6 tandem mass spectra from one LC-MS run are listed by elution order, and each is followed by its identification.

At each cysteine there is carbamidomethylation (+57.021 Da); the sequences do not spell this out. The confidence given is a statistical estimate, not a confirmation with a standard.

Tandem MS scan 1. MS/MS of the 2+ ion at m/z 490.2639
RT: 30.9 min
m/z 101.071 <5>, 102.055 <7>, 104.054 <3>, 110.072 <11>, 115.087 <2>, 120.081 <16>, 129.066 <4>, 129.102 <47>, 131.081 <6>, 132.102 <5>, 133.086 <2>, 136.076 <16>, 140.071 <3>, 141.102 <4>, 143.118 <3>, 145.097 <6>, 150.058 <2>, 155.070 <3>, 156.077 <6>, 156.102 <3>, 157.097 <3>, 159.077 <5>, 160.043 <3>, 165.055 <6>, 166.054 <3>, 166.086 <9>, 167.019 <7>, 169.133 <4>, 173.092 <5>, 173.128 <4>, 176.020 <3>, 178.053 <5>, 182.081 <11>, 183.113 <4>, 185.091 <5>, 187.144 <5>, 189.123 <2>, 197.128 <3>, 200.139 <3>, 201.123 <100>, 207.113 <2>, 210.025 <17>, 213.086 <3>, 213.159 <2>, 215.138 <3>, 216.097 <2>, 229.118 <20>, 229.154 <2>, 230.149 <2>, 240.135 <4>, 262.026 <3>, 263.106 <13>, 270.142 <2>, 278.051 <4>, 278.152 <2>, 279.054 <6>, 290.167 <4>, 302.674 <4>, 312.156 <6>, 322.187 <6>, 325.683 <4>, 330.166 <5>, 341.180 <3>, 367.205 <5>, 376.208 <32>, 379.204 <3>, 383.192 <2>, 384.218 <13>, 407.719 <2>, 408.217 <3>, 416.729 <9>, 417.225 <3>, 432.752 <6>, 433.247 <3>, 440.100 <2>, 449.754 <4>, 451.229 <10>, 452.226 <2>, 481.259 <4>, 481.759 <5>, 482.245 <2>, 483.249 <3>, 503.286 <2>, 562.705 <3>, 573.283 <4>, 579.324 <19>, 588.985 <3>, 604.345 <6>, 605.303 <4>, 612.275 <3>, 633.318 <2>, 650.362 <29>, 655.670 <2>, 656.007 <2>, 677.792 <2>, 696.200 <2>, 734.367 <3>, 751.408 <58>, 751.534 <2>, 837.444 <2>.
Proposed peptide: DITAKERF - 0.99
PTMs: none
Intensity explained: 51%
Source protein: ATP synthase peripheral stalk subunit OSCP, mitochondrial (ATP5PO, P48047)
Protein's organism: Homo sapiens
Assigned peaks: 102.055 [imm E]; 120.081 [imm F]; 145.097 [internal-TA-28]; 166.086 [y1]; 173.092 [internal-TA]; 187.144 [internal-IT-28]; 197.128 [internal-IT-18]; 200.139 [internal-AK]; 201.123 [a2]; 215.138 [internal-IT]; 229.118 [b2]; 290.167 [y4(2+)]; 312.156 [b3-18]; 322.187 [y2]; 325.683 [y5(2+)]; 330.166 [b3]; 367.205 [y6-18(2+)]; 376.208 [y6(2+)]; 383.192 [b4-18]; 407.719 [b7(2+)]; 432.752 [y7(2+)]; 451.229 [y3]; 481.259 [parent-18(2+)]; 481.759 [parent-18(2+) M+1]; 579.324 [y4]; 650.362 [y5]; 751.408 [y6]

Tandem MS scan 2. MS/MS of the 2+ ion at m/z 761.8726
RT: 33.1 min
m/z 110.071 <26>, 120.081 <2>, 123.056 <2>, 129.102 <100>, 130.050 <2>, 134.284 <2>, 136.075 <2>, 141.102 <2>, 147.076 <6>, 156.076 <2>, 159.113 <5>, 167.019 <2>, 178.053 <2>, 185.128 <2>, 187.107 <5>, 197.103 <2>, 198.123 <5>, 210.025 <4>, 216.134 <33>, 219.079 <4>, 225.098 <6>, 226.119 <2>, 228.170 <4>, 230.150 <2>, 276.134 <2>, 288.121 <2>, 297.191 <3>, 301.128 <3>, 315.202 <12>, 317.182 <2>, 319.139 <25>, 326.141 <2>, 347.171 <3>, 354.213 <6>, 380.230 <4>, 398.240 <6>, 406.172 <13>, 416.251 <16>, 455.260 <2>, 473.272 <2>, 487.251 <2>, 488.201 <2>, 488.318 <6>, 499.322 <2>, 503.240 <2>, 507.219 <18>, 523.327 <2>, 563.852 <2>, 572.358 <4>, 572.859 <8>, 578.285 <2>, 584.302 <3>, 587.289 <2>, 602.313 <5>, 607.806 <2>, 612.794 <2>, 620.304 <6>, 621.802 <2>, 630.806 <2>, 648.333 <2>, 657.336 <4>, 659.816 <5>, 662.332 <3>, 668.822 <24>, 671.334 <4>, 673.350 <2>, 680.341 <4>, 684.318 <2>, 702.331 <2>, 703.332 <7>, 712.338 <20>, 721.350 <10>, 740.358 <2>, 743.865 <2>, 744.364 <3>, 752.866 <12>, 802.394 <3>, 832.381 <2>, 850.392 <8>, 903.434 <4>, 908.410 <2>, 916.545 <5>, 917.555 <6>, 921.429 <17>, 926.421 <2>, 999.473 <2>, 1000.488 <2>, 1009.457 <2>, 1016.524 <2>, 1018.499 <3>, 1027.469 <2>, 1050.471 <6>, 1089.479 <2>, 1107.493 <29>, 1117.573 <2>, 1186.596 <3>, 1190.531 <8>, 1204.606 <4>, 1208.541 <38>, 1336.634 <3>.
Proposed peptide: VSKTGEAETITSHY - 0.99
PTMs: none
Intensity explained: 62%
Source protein: ER lumen protein-retaining receptor 1 (KDELR1, P24390)
Protein's organism: Homo sapiens
Assigned peaks: 110.071 [imm H]; 136.075 [imm Y]; 159.113 [a2]; 187.107 [b2]; 197.103 [internal-SH-28]; 198.123 [internal-SK-18]; 216.134 [internal-SK]; 225.098 [internal-SH]; 230.150 [internal-KT]; 288.121 [internal-TGE]; 297.191 [b3-18]; 301.128 [y2-18]; 315.202 [b3]; 317.182 [internal-SKT]; 319.139 [y2]; 398.240 [b4-18]; 406.172 [y3]; 416.251 [b4]; 455.260 [b5-18]; 473.272 [b5]; 507.219 [y4]; 584.302 [b6-18]; 602.313 [b6]; 620.304 [y5]; 659.816 [y12-18(2+)]; 662.332 [b13-18(2+)]; 668.822 [y12(2+)]; 671.334 [b13(2+)]; 673.350 [b7]; 712.338 [y13(2+)]; 721.350 [y6]; 752.866 [parent-18(2+)]; 802.394 [b8]; 832.381 [y7-18]; 850.392 [y7]; 903.434 [b9]; 921.429 [y8]; 1016.524 [b10]; 1050.471 [y9]; 1089.479 [y10-18]; 1107.493 [y10]; 1117.573 [b11]; 1186.596 [b12-18]; 1190.531 [y11-18]; 1204.606 [b12]; 1208.541 [y11]; 1336.634 [y12]

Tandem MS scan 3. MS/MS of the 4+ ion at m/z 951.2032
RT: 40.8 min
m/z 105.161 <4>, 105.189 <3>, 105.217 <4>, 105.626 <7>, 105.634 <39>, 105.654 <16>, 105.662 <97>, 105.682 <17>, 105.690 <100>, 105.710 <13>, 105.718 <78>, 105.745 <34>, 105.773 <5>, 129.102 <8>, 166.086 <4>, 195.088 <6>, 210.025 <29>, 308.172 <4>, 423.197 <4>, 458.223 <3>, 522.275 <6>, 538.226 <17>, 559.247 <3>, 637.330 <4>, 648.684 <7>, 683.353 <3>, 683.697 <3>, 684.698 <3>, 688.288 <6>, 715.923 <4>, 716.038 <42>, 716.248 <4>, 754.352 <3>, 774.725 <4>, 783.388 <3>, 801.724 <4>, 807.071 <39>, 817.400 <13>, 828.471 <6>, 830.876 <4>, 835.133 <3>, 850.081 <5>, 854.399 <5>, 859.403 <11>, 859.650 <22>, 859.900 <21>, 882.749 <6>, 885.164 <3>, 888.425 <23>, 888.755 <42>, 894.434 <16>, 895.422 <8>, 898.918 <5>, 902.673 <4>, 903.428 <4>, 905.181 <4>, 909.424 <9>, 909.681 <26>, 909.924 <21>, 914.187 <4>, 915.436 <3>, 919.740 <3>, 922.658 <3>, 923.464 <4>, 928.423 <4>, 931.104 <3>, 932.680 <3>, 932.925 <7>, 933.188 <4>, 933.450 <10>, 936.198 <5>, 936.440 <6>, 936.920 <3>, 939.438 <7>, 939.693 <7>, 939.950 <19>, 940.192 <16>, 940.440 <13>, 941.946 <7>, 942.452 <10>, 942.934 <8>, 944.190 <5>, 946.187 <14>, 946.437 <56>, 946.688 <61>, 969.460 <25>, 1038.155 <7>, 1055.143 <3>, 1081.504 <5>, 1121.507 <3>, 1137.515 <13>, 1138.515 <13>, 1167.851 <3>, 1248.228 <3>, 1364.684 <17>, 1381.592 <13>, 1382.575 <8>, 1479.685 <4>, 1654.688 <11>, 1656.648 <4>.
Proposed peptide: REGSEEKVKPPRPRAPESDTGDEDQDQERDTVF via the M+2 peak - 0.90
PTMs: none
Intensity explained: 33%
Source protein: Band 4.1-like protein 1 (EPB41L1, Q9H4G0)
Protein's organism: Homo sapiens
Assigned peaks: 166.086 [y1]; 458.223 [b8(2+)]; 522.275 [b9(2+)]; 559.247 [b5]; 637.330 [y5]; 648.684 [b17(3+)]; 688.288 [b6]; 716.038 [b19(3+)]; 807.071 [b22(3+)]; 850.081 [b23(3+)]; 888.425 [b24(3+)]; 888.755 [b24(3+) M+1]; 894.434 [y7]; 915.436 [b8]; 919.740 [y24(3+)]; 931.104 [b25(3+)]; 946.187 [parent-18(4+)]; 946.437 [parent-17(4+)]; 946.688 [parent-17(4+) M+1]; 969.460 [b26(3+)]; 1038.155 [y27(3+)]; 1055.143 [b28(3+)]; 1137.515 [y9]; 1138.515 [y9 M+1]; 1381.592 [y11]; 1654.688 [y14]

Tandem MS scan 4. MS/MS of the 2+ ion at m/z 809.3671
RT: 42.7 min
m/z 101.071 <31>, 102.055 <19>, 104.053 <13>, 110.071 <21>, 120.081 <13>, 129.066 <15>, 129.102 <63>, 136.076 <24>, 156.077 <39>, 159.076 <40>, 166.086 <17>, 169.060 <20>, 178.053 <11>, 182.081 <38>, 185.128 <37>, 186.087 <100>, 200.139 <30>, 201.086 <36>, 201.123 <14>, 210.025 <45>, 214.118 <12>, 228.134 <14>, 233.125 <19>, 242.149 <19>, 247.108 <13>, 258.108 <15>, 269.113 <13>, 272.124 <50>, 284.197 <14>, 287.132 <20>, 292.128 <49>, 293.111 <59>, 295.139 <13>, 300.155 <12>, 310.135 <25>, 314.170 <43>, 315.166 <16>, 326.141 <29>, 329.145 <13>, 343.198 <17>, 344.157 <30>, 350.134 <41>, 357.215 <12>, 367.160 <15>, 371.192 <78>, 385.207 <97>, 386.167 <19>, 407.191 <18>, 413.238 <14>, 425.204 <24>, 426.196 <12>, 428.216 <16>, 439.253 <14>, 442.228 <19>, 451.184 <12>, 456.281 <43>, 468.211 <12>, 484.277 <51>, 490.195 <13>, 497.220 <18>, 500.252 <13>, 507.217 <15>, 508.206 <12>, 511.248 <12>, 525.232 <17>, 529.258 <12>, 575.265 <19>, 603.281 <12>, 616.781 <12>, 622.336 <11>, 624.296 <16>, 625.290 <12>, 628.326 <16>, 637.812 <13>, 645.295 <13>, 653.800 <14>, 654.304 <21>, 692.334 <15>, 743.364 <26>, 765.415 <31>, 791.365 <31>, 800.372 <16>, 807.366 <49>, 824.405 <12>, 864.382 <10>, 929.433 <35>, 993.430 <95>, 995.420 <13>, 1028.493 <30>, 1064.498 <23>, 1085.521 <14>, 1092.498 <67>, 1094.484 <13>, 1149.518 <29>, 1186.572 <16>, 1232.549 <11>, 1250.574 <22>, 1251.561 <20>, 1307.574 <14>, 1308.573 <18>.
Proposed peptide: TM(ox)SRSLDGEVGTGQY via the M+1 peak - 0.99
PTMs: oxidation on M2
Intensity explained: 43%
Source protein: Band 4.1-like protein 3 (EPB41L3, Q9Y2J2)
Protein's organism: Homo sapiens
Assigned peaks: 101.071 [imm Q]; 102.055 [imm E]; 104.053 [imm M]; 136.076 [imm Y]; 182.081 [y1]; 272.124 [b3-64]; 287.132 [internal-TGQ]; 292.128 [y2-18]; 293.111 [y2-17]; 310.135 [y2]; 315.166 [internal-VGTG]; 344.157 [internal-GTGQ]; 350.134 [y3-17]; 367.160 [y3]; 451.184 [y4-17]; 468.211 [y4]; 497.220 [b9(2+)]; 507.217 [y5-18]; 508.206 [y5-17]; 525.232 [y5]; 575.265 [b11(2+)]; 616.781 [b12-18(2+)]; 624.296 [y6]; 645.295 [b13-18(2+)]; 654.304 [b13(2+)]; 692.334 [b6]; 743.364 [b7-64]; 807.366 [b7]; 864.382 [b8]; 929.433 [b9-64]; 993.430 [b9]; 1028.493 [b10-64]; 1064.498 [a10]; 1085.521 [b11-64]; 1092.498 [b10]; 1149.518 [b11]; 1186.572 [b12-64]; 1232.549 [b12-18]; 1250.574 [b12]; 1307.574 [b13]; 1308.573 [b13 M+1]

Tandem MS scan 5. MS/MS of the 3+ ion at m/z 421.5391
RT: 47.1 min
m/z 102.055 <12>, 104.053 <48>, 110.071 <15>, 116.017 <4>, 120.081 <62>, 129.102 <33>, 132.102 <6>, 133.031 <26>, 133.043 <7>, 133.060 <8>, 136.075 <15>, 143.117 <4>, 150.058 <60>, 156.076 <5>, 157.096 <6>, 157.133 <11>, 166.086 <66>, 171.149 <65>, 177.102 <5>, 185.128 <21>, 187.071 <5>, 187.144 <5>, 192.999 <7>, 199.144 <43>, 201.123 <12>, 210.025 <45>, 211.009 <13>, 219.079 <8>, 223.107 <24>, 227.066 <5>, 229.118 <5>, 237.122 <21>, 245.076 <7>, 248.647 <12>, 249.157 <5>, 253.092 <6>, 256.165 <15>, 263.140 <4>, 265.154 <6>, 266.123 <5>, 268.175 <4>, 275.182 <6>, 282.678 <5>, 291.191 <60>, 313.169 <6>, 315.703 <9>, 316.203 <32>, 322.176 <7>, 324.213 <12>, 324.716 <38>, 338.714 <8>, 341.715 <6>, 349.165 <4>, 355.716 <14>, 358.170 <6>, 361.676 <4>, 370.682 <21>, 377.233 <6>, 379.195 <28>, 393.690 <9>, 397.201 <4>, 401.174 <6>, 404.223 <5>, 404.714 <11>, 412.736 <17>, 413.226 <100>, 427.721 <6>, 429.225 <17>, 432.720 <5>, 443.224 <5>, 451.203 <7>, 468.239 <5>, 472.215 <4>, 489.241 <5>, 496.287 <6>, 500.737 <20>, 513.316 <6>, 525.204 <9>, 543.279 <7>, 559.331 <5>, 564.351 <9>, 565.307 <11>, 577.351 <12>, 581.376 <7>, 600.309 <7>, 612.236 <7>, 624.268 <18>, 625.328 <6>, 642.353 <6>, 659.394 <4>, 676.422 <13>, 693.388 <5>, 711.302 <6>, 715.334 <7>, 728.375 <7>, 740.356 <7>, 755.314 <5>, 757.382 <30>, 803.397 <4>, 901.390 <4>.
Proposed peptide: ERDAKDAVDLM - 0.90
PTMs: none
Intensity explained: 13%
Source protein: Serine hydrolase BPHL (BPHL, Q86WA6)
Protein's organism: Homo sapiens
Assigned peaks: 102.055 [a1]; 104.053 [imm M]; 150.058 [y1]; 263.140 [y2]; 349.165 [b6-18(2+)]; 358.170 [b6(2+)]; 393.690 [b7(2+)]; 401.174 [b3]; 443.224 [b8(2+)]; 472.215 [b4]; 500.737 [b9(2+)]; 600.309 [b5]; 715.334 [b6]

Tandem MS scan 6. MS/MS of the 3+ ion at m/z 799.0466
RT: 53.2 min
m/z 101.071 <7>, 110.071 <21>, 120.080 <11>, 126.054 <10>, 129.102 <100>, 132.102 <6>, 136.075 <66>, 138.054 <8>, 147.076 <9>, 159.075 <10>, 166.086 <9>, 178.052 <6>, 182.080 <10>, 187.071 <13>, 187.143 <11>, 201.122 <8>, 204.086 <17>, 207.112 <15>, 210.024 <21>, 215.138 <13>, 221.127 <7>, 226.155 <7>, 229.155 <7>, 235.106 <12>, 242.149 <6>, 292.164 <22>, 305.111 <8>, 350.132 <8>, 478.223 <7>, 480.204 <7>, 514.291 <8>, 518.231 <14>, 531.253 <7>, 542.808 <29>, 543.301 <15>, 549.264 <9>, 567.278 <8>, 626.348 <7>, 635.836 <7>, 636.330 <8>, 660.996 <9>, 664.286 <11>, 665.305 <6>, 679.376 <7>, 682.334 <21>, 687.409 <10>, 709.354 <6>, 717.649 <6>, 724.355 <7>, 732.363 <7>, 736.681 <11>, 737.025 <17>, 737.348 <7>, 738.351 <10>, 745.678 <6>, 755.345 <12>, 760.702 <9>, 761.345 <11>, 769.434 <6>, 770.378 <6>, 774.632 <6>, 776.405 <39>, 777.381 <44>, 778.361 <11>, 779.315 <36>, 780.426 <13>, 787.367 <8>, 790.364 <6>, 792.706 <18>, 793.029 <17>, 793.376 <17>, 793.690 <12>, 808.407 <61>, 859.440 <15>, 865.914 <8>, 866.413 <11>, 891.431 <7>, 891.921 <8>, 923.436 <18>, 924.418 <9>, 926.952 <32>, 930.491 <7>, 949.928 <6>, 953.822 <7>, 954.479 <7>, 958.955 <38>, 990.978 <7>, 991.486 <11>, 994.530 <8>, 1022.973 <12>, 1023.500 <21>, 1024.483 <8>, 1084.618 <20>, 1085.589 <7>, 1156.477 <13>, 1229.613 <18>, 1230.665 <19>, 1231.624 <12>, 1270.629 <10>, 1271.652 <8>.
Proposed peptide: DAYKADDPTM(ox)GEGPDKARSQLL via the M+1 peak - 0.99
PTMs: oxidation on M10
Intensity explained: 42%
Source protein: Syntaxin-binding protein 1 (STXBP1, P61764)
Protein's organism: Homo sapiens
Assigned peaks: 101.071 [imm Q]; 132.102 [y1]; 136.075 [imm Y]; 159.075 [a2]; 187.071 [b2]; 350.132 [b3]; 478.223 [b4]; 480.204 [b9-18(2+)]; 514.291 [y9(2+)]; 531.253 [b5-18]; 542.808 [y10(2+)]; 549.264 [b5]; 635.836 [y12(2+)]; 664.286 [b6]; 682.334 [y19(3+)]; 687.409 [y6]; 709.354 [y13(2+)]; 776.405 [y15-64(2+)]; 777.381 [parent-64(3+)]; 779.315 [b7]; 792.706 [parent-18(3+)]; 793.029 [parent-17(3+)]; 808.407 [y15(2+)]; 865.914 [y16(2+)]; 866.413 [y16(2+) M+1]; 891.431 [y17-64(2+)]; 923.436 [y17(2+)]; 926.952 [y18-64(2+)]; 949.928 [y18-18(2+)]; 958.955 [y18(2+)]; 1084.618 [y10]

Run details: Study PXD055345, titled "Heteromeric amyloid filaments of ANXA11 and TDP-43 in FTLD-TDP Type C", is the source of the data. This sample is of Homo sapiens origin. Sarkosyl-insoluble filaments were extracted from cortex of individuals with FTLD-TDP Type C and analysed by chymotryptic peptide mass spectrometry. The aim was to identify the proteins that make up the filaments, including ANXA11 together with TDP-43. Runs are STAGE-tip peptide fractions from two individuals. Conditions of this sample: material: prefrontal cortex, sarkosyl-insoluble filament extract; clinical group: FTLD-TDP type C; extract: sarkosyl-insoluble, chymotrypsin digest; fraction: 1. Proteins were subjected to digestion with chymotrypsin. MS instrument: Q Exactive Plus | fragmentation: HCD.